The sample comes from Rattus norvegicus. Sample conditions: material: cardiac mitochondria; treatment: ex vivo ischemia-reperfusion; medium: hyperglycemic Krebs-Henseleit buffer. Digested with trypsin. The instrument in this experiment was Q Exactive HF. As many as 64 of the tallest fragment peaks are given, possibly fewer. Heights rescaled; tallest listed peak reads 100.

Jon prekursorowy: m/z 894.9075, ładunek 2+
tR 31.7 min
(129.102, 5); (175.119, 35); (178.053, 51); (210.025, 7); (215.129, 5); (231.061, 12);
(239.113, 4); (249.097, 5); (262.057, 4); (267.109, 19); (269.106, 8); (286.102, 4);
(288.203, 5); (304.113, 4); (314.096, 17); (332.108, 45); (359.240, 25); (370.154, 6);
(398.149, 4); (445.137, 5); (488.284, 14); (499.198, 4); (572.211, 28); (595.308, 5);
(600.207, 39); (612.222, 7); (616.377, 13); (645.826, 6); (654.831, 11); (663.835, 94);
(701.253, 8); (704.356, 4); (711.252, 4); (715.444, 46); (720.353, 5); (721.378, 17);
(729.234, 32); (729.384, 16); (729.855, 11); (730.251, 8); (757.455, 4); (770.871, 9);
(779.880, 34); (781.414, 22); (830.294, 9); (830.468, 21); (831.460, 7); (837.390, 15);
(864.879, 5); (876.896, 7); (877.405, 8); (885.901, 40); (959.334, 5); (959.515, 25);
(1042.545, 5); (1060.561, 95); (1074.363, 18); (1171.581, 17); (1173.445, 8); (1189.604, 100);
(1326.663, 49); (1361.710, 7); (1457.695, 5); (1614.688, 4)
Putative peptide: DDTMHETEDVKEAIR (0.99)
Modifications: none | Theoretical neutral mass: 1787.7996 Da | Error: +0.5 ppm | Share of listed intensity explained: 77% | Bonds covered: 14 of 14 | Observed mass: 1787.800 Da | Residues whose order the peaks leave open: none
Fragment matches: 175.119 y1, 288.203 y2, 359.240 y3, 488.284 y4, 616.377 y5, 715.444 y6, 830.468 y7, 959.515 y8, 1060.561 y9, 1189.604 y10, 595.308 y10 2+, 1326.663 y11, 663.835 y11 2+, 1457.695 y12, 779.880 y13 2+, 837.390 y14 2+, 231.061 b2, 332.108 b3, 600.207 b5, 830.294 b7, 959.334 b8, 1074.363 b9, 1173.445 b10, 1614.688 b14, 1042.545 y9-H2O, 654.831 y11-H2O 2+, 720.353 y12-H2O 2+, 770.871 y13-H2O 2+, 314.096 b3-H2O, 445.137 b4-H2O, 304.113 a3, 572.211 a5, 885.901 precursor-H2O 2+, 239.113 internal HE-CO, 249.097 internal HE-H2O, 267.109 internal HE, 269.106 internal MH, 370.154 internal TMH, 398.149 internal MHE, 499.198 internal TMHE